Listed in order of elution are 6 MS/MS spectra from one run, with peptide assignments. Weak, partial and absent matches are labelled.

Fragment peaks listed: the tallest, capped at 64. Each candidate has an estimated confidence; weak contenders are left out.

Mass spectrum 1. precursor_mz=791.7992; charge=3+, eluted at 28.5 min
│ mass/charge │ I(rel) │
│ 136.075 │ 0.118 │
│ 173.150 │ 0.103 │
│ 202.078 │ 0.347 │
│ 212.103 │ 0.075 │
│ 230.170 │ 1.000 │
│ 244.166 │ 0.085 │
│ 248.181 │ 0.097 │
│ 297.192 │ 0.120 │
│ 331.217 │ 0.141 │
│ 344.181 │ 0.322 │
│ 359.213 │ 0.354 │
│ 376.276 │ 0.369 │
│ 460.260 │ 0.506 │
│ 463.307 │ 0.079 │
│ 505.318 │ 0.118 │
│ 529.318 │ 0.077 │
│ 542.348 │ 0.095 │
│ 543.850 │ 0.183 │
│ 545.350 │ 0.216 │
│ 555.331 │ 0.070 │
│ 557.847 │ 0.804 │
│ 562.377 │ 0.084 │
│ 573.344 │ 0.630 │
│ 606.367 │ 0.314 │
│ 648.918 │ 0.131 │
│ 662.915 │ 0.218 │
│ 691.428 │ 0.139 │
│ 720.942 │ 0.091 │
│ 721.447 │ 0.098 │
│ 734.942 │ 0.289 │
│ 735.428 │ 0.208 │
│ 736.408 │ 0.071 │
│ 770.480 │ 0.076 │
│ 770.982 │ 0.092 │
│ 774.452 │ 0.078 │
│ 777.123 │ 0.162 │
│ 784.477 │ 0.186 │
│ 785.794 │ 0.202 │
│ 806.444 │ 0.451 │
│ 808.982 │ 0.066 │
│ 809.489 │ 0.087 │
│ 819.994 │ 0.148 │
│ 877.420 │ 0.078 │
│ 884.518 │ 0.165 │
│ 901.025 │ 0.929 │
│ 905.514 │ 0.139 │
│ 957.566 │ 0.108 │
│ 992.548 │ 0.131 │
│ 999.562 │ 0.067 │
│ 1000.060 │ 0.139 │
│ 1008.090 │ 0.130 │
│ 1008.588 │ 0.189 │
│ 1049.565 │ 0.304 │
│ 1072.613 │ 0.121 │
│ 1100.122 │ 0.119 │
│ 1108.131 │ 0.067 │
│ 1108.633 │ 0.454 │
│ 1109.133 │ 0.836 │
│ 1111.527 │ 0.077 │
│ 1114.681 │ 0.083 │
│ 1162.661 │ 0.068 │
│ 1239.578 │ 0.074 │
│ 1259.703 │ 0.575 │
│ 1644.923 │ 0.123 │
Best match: no confident match

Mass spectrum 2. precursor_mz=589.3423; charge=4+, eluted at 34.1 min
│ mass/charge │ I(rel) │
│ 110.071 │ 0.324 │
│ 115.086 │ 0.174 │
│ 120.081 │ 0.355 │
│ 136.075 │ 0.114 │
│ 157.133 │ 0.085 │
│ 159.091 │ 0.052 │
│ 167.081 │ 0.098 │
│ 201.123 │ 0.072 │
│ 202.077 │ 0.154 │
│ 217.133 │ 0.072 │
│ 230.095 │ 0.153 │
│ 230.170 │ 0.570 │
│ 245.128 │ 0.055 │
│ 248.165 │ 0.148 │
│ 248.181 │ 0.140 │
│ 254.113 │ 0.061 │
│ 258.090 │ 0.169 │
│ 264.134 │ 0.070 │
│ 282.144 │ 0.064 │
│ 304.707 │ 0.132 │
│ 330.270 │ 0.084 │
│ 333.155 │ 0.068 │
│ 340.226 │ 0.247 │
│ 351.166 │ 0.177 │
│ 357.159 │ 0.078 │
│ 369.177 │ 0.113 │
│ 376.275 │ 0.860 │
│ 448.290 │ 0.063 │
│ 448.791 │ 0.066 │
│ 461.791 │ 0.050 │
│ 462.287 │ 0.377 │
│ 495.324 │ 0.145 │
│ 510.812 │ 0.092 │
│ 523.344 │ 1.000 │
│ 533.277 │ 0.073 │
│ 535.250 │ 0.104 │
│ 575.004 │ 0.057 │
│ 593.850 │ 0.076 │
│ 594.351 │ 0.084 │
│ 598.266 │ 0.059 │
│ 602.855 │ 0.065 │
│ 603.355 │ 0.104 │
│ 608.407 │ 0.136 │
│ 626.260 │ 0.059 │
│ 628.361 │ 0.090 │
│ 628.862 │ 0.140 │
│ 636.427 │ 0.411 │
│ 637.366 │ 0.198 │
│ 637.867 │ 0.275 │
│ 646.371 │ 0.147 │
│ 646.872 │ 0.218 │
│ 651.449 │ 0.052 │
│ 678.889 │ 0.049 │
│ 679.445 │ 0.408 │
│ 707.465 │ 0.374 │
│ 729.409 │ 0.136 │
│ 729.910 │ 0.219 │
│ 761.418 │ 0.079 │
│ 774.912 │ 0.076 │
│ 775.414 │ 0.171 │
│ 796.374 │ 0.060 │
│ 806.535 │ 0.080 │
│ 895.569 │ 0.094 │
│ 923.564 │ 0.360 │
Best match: K(tmt)HLAPFPPSSPC(cam)VALFK(tmt), probability 90%; or (tmt)-KHLAPFPPSSPC(cam)VALFK(tmt), probability 10%
Localization is not certain.
Mods: a TMT 6/10/11-plex tag on K1, carbamidomethylation on C12 and a TMT 6/10/11-plex tag on K17; Calculated mass: 2353.3386 Da; Intensity explained: 75%; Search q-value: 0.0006
Peak identities, taking the likeliest candidate: immonium H (110.071) | immonium F (120.081) | int(PF-CO) (217.133) | int(PC(cam)-CO) (230.095) | tag ion (230.170) | int(PF) (245.128) | b2(2+) (248.165) | int(PC(cam)) (258.090) | int(PPS-H2O) (264.134) | int(PPS) (282.144) | b3(2+) (304.707) | a1 (330.270) | b4(2+) (340.226) | int(PC(cam)V) (357.159) | int(PPSS) (369.177) | y1 (376.275) | b6(2+) (462.287) | b2 (495.324) | b7(2+) (510.812) | y2 (523.344) | b9-H2O(2+) (593.850) | b9-H2O(2+) M+1 (594.351) | b9(2+) (602.855) | b3 (608.407) | int(PPSSPC(cam)) (626.260) | y3 (636.427) | b10-H2O(2+) (637.366) | b10-H2O(2+) M+1 (637.867) | b10(2+) (646.371) | b10(2+) M+1 (646.872) | a4 (651.449) | b4 (679.445) | y4 (707.465) | b12(2+) (774.912) | y5 (806.535) | a6 (895.569) | b6 (923.564)

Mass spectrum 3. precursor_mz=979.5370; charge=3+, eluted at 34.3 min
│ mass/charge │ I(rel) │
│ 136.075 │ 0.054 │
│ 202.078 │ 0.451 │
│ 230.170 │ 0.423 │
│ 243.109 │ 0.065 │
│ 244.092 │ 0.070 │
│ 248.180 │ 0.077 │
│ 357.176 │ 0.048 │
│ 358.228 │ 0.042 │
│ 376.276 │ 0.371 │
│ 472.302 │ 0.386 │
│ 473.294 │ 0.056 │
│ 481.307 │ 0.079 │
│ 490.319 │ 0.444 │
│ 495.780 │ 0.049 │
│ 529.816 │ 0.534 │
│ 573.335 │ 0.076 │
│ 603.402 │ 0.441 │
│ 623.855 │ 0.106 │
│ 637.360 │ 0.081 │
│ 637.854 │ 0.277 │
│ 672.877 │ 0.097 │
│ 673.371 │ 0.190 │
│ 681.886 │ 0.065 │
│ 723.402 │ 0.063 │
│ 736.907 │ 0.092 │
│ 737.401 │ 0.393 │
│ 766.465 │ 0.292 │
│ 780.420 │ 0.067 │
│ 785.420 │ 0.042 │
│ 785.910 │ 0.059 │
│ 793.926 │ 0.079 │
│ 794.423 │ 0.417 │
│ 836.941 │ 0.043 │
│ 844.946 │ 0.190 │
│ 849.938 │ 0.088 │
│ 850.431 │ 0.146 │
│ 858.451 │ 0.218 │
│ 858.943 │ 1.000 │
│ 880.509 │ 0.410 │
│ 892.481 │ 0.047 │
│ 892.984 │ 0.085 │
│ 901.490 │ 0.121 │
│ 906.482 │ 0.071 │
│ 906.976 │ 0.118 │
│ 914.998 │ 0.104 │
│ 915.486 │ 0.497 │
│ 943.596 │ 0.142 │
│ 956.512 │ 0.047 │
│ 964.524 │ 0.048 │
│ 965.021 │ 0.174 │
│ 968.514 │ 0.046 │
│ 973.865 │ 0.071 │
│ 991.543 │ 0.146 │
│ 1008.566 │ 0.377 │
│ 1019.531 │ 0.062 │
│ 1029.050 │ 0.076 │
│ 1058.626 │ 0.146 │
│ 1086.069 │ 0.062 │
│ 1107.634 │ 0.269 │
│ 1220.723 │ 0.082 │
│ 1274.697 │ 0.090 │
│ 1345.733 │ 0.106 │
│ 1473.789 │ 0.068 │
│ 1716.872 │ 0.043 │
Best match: (tmt)-QK(tmt)LDN(deam)SEAQNELVQNYLNK(tmt), probability 99%
Mods: a TMT 6/10/11-plex tag on the N-terminus, a TMT 6/10/11-plex tag on K2, deamidation on N5 and a TMT 6/10/11-plex tag on K19; Calculated mass: 2935.5860 Da; Intensity explained: 80%; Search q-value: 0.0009
Peak identities: immonium Y (136.075) | tag ion (230.170) | int(QN) (243.109) | int(NE) (244.092) | int(NEL) (357.176) | b1 (358.228) | y1 (376.276) | b4(2+) (472.302) | y2-NH3 (473.294) | y2 (490.319) | b5(2+) (529.816) | b6(2+) (573.335) | y3 (603.402) | b7(2+) (637.854) | b8(2+) (673.371) | y10-H2O(2+) (723.402) | b9(2+) (737.401) | y4 (766.465) | b10-H2O(2+) (785.420) | b10-NH3(2+) (785.910) | b10(2+) (794.423) | b11-H2O(2+) (849.938) | b11-NH3(2+) (850.431) | b11(2+) (858.943) | y5 (880.509) | b12-H2O(2+) (906.482) | b12-NH3(2+) (906.976) | b12(2+) (915.486) | b4 (943.596) | b13-NH3(2+) (956.512) | b13(2+) (965.021) | parent-NH3(3+) (973.865) | y6-NH3 (991.543) | y6 (1008.566) | b14(2+) (1029.050) | b5 (1058.626) | b15(2+) (1086.069) | y7 (1107.634) | y8 (1220.723) | b7 (1274.697) | b8 (1345.733) | b9 (1473.789) | b11 (1716.872)

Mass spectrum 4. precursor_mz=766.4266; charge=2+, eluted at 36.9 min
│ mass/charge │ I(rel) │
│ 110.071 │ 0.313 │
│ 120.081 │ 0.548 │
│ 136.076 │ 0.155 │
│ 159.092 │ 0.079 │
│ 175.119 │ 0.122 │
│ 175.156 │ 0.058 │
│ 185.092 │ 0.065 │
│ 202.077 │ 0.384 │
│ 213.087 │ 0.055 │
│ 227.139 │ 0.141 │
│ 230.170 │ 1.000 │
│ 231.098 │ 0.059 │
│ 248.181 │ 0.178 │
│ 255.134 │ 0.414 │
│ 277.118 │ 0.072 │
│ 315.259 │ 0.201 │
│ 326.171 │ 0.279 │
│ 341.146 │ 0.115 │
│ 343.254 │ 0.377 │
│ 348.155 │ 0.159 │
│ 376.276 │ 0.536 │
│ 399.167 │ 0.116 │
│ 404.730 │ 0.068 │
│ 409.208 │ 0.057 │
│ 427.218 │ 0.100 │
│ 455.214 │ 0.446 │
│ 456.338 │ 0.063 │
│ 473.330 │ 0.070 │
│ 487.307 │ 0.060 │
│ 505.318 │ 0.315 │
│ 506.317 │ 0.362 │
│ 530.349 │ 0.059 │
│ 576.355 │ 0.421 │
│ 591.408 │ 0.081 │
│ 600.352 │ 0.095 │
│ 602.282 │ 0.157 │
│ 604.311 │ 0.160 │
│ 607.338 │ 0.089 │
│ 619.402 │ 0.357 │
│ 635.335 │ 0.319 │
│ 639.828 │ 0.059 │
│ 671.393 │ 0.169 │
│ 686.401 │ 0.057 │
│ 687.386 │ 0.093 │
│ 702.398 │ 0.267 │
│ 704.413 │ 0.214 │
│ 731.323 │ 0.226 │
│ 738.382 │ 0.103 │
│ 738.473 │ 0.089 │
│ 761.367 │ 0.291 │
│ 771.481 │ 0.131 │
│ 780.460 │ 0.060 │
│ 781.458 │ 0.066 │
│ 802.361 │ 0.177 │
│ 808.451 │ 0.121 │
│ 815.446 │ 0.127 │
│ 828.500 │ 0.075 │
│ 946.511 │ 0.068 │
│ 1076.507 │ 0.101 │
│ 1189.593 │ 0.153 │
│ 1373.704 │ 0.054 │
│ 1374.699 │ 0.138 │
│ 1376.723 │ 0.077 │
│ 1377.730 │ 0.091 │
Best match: (tmt)-IISLDGWAGSQR, probability 65%
Peak identities: immonium W (159.092) | y1 (175.119) | tag ion (230.170) | a1 (315.259) | b1 (343.254) | b2 (456.338) | y7 (761.367) | b5 (771.481) | b6 (828.500) | y10 (1076.507) | y11 (1189.593)

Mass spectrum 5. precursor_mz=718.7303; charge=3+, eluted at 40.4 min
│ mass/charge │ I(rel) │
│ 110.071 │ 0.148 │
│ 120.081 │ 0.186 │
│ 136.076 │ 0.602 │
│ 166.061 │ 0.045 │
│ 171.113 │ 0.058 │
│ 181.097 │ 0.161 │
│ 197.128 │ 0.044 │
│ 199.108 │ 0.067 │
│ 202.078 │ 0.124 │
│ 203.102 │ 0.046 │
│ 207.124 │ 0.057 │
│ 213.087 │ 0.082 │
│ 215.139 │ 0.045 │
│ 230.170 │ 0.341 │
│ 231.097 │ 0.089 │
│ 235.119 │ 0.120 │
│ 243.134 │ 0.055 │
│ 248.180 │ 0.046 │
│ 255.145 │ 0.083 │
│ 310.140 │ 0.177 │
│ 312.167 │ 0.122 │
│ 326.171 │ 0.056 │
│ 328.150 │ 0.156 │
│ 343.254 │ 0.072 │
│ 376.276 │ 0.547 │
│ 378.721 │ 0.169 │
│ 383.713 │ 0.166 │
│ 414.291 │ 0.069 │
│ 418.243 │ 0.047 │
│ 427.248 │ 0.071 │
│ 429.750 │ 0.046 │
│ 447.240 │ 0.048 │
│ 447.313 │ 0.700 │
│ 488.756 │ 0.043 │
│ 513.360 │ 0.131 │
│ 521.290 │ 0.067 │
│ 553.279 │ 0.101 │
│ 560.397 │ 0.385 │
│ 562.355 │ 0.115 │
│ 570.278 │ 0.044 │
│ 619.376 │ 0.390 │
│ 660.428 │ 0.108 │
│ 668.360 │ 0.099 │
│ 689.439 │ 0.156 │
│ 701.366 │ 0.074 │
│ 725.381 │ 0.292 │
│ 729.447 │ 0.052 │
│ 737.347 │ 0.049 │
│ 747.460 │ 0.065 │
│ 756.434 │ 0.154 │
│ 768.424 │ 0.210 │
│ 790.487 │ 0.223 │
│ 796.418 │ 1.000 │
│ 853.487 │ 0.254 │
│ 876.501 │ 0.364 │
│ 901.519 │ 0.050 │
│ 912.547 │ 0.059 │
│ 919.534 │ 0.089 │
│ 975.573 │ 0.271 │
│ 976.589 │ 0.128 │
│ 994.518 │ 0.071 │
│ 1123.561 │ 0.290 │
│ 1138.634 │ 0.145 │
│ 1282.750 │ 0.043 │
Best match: (tmt)-LAVFSEVYYPHGWK(tmt), probability 99%
Mods: a TMT 6/10/11-plex tag on the N-terminus and a TMT 6/10/11-plex tag on K14; Calculated mass: 2153.1715 Da; Intensity explained: 41%; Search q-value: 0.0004; Protein match: YfhO family protein (EU348_03905, A0A411DJ04)
Peak identities: immonium H (110.071) | immonium F (120.081) | immonium Y (136.076) | tag ion (230.170) | b1 (343.254) | y1 (376.276) | y4(2+) (378.721) | b2 (414.291) | y5(2+) (427.248) | b3 (513.360) | y2 (562.355) | y3 (619.376) | b4 (660.428) | b5-H2O (729.447) | b5 (747.460) | y4 (756.434) | y5 (853.487) | b6 (876.501) | b7 (975.573) | b8 (1138.634)

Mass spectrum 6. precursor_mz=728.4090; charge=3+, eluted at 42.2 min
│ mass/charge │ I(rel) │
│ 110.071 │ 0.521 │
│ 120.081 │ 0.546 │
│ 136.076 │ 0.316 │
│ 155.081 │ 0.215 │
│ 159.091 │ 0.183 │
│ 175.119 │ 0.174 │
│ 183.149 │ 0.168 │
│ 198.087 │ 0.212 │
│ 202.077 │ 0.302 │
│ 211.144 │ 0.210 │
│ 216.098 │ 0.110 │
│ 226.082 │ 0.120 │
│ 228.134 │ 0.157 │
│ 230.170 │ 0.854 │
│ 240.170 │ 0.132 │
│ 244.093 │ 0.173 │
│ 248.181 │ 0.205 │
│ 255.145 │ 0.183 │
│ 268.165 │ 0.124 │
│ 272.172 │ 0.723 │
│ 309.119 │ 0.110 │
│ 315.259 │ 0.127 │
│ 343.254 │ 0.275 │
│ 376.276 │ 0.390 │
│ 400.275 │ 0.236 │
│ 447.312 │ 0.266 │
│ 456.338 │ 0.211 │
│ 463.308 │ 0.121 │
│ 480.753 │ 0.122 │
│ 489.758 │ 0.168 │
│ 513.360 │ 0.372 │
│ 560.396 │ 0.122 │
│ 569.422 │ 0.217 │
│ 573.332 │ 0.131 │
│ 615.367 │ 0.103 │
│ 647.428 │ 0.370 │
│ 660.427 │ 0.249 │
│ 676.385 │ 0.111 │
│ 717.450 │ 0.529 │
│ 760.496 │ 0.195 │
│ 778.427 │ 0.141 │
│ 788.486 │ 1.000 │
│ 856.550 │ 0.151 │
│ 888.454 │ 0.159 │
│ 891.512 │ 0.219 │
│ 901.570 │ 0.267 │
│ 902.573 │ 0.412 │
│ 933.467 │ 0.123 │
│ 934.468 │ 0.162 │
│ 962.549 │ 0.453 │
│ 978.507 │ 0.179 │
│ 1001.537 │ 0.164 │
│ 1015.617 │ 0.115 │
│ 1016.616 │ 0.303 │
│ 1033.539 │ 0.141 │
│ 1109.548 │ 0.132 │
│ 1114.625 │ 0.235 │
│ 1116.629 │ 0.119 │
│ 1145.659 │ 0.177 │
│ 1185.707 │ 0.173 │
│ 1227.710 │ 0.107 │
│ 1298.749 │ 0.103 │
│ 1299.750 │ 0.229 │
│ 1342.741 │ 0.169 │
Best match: (tmt)-GFELSNTMLNSISLAK(tmt), probability 90%
Mods: a TMT 6/10/11-plex tag on the N-terminus and a TMT 6/10/11-plex tag on K16; Calculated mass: 2182.2073 Da; Intensity explained: 19%; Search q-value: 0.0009
Peak identities: immonium F (120.081) | tag ion (230.170) | y1 (376.276) | y2 (447.312) | y3 (560.396) | y4 (647.428) | b4 (676.385) | b7 (978.507) | b8 (1109.548)

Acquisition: The sample analysed here came from Chryseobacterium sp. P567. Sample details: strain: WX1; material: cells; time: 24 h; medium: doxycycline degradation medium. Enzyme: trypsin. The measurements used Orbitrap Exploris 480 as the mass spectrometer and HCD for fragmentation.